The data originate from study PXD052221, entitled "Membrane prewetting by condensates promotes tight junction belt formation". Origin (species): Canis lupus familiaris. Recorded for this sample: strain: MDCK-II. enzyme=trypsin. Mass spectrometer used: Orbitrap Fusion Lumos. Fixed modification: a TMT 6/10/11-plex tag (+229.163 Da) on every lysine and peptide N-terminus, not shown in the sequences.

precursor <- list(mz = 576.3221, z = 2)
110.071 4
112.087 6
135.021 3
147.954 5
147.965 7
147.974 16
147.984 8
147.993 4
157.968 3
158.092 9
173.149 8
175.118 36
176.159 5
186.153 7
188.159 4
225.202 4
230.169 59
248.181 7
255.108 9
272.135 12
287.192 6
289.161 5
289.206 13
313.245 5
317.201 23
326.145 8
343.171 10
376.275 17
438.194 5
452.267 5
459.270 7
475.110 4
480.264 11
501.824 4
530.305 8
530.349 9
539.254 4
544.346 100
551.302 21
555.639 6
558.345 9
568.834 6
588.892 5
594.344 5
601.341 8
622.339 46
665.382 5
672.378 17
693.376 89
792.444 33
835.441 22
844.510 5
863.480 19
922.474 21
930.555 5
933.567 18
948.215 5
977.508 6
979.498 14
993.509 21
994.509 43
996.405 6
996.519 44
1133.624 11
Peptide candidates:
1. SYAAAVANR | confident, 99%
Calculated mass: 1150.6298 Da | Share of listed intensity explained: 50% | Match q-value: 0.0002 | Order not shown by the fragments: none
Peak annotations: 693.376 [b5], 230.169 [tag ion], 622.339 [b4], 175.118 [y1], 792.444 [b6], 317.201 [b1], 835.441 [y8], 551.302 [b3], 863.480 [b7], 672.378 [y7], 289.206 [a1], 272.135 [y2-NH3], 480.264 [b2], 343.171 [y3-NH3], 158.092 [y1-NH3], 530.305 [y5], 601.341 [y6], 459.270 [y4], 112.087 [imm(R-NH3)], 665.382 [a5], 452.267 [a2], 594.344 [a4], 289.161 [y2]